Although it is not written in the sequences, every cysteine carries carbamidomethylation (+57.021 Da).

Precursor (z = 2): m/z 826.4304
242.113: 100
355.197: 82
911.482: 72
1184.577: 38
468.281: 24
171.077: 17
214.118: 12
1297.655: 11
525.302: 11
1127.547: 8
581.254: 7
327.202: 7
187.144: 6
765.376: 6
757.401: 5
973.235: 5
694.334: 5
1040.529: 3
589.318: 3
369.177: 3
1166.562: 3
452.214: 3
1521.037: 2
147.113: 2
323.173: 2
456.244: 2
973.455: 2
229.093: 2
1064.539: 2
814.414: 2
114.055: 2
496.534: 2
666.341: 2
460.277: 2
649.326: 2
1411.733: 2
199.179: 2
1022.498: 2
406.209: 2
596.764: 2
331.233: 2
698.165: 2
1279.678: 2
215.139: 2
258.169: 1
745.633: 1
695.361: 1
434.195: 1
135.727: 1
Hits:
* [Acetyl]-AGALIGSEPGPAEELAK	99%
Mods: acetylation on the N-terminus | Chemical formula: C72H118N18O26 | Monoisotopic mass: 1650.8465 Da | Error: -0.1 ppm | Matched intensity: 87% | From protein: ATP-dependent RNA helicase DHX8 (DHX8, Q14562) | Residues: 8-24 | Precursor neutral mass: 1650.846 Da
Annotation:
| m/z | ion |
|---|---|
| 147.113 | y1 |
| 331.233 | y3 |
| 460.277 | y4 |
| 589.318 | y5 |
| 757.401 | y7 |
| 911.482 | y9 |
| 456.244 | y9(2+) |
| 1040.529 | y10 |
| 1127.547 | y11 |
| 1184.577 | y12 |
| 1297.655 | y13 |
| 114.055 | b1 |
| 171.077 | b2 |
| 242.113 | b3 |
| 355.197 | b4 |
| 468.281 | b5 |
| 525.302 | b6 |
| 1166.562 | y12-H2O |
| 214.118 | a3 |
| 327.202 | a4 |
| 323.173 | int. PGPA |
| 452.214 | int. PGPAE |
| 581.254 | int. PGPAEE |

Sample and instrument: Sample: Homo sapiens. These are HCD spectra.